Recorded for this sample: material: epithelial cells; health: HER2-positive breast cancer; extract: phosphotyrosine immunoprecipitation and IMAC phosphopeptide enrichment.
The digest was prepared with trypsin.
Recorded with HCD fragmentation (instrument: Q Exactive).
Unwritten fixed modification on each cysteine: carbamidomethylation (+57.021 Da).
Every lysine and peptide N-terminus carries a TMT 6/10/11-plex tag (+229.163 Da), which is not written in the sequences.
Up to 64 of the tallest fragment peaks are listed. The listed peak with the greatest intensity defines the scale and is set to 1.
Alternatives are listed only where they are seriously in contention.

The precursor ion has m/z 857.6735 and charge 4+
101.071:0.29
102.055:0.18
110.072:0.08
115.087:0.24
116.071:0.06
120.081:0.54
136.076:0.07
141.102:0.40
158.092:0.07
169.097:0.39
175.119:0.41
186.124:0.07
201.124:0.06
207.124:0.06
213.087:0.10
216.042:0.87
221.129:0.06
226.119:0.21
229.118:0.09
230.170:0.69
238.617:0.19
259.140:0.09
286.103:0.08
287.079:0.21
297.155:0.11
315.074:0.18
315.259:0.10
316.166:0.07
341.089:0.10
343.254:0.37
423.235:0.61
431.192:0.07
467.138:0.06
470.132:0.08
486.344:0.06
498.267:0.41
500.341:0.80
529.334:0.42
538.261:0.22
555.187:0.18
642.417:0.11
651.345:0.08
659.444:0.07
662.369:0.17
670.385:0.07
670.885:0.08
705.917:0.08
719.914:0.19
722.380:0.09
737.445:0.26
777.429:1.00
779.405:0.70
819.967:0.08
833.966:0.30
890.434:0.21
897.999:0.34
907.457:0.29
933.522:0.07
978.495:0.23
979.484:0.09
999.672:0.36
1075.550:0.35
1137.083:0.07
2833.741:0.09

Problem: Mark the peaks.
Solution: {"y1": 175.119, "y3": 423.235, "y4": 538.261, "y5": 651.345, "y6": 722.380, "y7": 779.405, "y8": 907.457, "y9": 978.495, "y10": 1075.550, "b1": 343.254, "b2": 529.334, "b3": 642.417, "b4": 999.672, "b4²⁺": 500.341, "b6²⁺": 670.385, "b7²⁺": 719.914, "b8²⁺": 777.429, "b9²⁺": 833.966, "b10²⁺": 897.999, "b11²⁺": 933.522, "y1-NH3": 158.092, "y2-NH3": 259.140, "y8-NH3": 890.434, "a1": 315.259, "int. PA-CO": 141.102, "int. PA": 169.097, "int. DL-CO": 201.124, "int. DP": 213.087, "int. DL": 229.118, "int. AY[Phospho]-CO": 287.079, "int. PAQ": 297.155, "int. AY[Phospho]": 315.074, "int. PY[Phospho]": 341.089, "int. PY[Phospho]VD": 555.187, "imm(Q)": 101.071, "imm(E)": 102.055, "imm(F)": 120.081, "imm(Y)": 136.076, "imm(Y(ph))": 216.042, "intact tag": 230.170, "b6²⁺ 13C": 670.885}

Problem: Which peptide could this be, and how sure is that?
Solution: LWLKPY[Phospho]VDLQAY[Phospho]EDPAQGALDFTR, probability 0.99

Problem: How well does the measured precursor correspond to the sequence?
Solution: Theoretical m/z 857.6750; mass error -1.7 ppm.

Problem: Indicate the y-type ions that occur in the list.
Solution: y1, y3, y4, y5, y6, y7, y8, y9 and y10.

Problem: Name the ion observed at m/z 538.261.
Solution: m/z: 538.261 | Ion: y4 | Description: the last 4 residues (DFTR), charge 1+